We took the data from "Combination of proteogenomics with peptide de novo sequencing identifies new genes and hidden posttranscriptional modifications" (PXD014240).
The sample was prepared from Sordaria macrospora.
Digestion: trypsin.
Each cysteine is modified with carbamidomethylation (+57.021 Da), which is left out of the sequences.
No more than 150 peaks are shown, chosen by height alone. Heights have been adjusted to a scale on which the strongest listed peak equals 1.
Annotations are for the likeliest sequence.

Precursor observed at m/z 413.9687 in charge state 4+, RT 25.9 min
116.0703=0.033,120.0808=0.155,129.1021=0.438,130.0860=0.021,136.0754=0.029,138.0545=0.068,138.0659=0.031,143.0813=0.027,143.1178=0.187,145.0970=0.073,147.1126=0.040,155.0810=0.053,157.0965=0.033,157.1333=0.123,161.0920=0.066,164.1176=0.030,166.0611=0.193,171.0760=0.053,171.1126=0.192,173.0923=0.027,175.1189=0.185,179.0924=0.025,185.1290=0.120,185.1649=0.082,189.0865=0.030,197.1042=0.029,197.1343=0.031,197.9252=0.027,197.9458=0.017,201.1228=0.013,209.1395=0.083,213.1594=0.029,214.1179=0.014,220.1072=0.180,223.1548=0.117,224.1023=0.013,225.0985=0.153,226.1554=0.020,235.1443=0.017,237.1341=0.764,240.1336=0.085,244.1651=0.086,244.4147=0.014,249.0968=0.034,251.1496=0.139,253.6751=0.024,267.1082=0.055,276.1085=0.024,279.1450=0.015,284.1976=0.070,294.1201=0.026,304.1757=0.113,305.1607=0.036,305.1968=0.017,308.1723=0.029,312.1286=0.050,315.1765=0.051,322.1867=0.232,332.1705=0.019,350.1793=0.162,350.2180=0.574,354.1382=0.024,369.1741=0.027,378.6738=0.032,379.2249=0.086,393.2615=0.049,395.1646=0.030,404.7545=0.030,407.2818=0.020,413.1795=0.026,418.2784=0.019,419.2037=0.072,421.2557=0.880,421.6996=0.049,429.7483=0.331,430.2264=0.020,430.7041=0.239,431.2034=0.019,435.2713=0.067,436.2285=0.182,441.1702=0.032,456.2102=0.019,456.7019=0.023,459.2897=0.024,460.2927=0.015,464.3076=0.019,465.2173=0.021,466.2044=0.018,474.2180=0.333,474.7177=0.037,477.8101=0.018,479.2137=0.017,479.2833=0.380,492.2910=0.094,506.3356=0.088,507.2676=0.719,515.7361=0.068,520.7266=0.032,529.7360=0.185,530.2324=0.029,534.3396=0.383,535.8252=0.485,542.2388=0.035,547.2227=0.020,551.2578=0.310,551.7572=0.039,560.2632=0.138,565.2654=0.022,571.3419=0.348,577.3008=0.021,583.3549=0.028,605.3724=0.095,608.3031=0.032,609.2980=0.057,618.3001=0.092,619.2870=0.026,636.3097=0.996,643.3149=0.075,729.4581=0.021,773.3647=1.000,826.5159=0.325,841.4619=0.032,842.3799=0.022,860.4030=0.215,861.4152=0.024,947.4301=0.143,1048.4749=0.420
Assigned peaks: 175.12 (y1+); 322.19 (y2+); 436.23 (y3+); 507.27 (y4+); 636.31 (y5+); 773.36 (y6+); 860.40 (y7+); 430.70 (y7++); 947.43 (y8+); 474.22 (y8++); 1048.47 (y9+); 560.26 (y10++); 237.13 (b2+); 350.22 (b3+); 421.26 (b4+); 534.34 (b5+); 605.37 (b6+); 304.18 (y2-H2O+); 305.16 (y2-NH3+); 419.20 (y3-NH3+); 618.30 (y5-H2O+); 619.29 (y5-NH3+); 378.67 (y6-NH3++); 842.38 (y7-H2O+); 421.70 (y7-H2O++); 465.22 (y8-H2O++); 515.74 (y9-H2O++); 551.26 (y10-H2O++); 643.31 (y12-H2O++); 209.14 (a2+); 393.26 (a4+); 145.10 (internal AT-CO); 155.08 (internal AT-H2O); 157.13 (internal IA-CO); 161.09 (internal TS-CO); 171.08 (internal TS-H2O); 173.09 (internal AT); 185.13 (internal IA); 189.09 (internal TS); 197.10 (internal SH-CO); 223.15 (internal HI-CO); 225.10 (internal SH); 249.10 (internal HE-H2O); 251.15 (internal HI); 267.11 (internal HE); 294.12 (internal SSH-H2O); 312.13 (internal SSH); 354.14 (internal SHE); 413.18 (internal TSSH); 435.27 (internal HIAL); 441.17 (internal SSHE); 120.08 (F immonium); 431.20 (y7++ M+1); 474.72 (y8++ M+1); 551.76 (y10-H2O++ M+1)
Match: VHIALATSSHEANFR
Match probability: 0.99
Mods: none
Elemental formula: C72H113N23O22
Precursor error: +1.6 ppm
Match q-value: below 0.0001
Source protein: GS1 protein (SMACR_03751, A0A8S8ZME0)
Protein positions: 135-149
Precursor neutral mass: 1651.846 Da
Stretches of unproven order: V1-H2